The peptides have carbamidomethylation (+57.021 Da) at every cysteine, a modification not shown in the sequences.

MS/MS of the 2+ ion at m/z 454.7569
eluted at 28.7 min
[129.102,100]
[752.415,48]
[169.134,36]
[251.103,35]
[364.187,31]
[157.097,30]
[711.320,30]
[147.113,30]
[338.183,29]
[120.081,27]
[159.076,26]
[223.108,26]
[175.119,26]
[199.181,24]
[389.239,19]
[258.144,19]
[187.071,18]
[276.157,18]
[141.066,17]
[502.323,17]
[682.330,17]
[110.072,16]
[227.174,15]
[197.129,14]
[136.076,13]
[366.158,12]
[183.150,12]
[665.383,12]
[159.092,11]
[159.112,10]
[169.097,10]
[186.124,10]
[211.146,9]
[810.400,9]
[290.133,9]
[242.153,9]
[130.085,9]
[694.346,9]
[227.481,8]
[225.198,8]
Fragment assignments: a2+ at 129.102 | y1-NH3+ at 130.085 | imm(Y) at 136.076 | y1+ at 147.113 | b2+ at 157.097 | y2-H2O+ at 258.144 | y2+ at 276.157 | int. SYL at 364.187 | y3+ at 389.239 | y4+ at 502.323 | y5+ at 665.383 | y6+ at 752.415
Best hit: GVSYLLEK
Match confidence: almost certain
Other possibilities: none
Modified residues: none
Molecular formula: C42H69N9O13
Share of listed intensity explained: 42%
Cleavages seen: 6 of 7
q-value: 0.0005
Protein: Lanosterol synthase (LSS, P84466)
Position in protein: 673-680
Protein's organism: Bos taurus
Measured neutral mass: 907.499 Da
Order not fixed by the main ion series: G1-V2

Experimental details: organism=Bos taurus. Sample details: strain: Holstein; material: rumen epithelium. The digesting enzyme was trypsin. Fragmentation: HCD; instrument: Q Exactive HF.